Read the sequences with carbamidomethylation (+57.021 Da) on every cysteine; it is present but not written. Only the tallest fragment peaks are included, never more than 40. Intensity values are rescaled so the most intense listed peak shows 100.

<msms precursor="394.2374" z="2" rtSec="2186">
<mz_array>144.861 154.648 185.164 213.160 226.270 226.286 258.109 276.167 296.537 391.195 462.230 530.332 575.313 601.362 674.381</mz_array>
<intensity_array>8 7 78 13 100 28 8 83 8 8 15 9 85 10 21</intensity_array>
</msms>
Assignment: IVLADTR [99%]
Molecular formula: C34H62N10O11
Matched intensity: 63%
Protein: K Homology domain-containing protein (CHLRE_12g549700v5, A0A2K3D694)
Residues: 180-186
Protein's organism: Chlamydomonas reinhardtii
Peaks accounted for: 575.313: y5, 276.167: y2, 185.164: a2, 674.381: y6, 462.230: y4, 213.160: b2, 391.195: y3

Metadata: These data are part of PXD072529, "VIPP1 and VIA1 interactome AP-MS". Species listed for the study: Synechocystis sp. PCC 6803 and Chlamydomonas reinhardtii. Sample conditions: extract: co-immunoprecipitation eluate, in-gel trypsin digest. Peptides were generated by digestion with trypsin. Fragmentation used: HCD.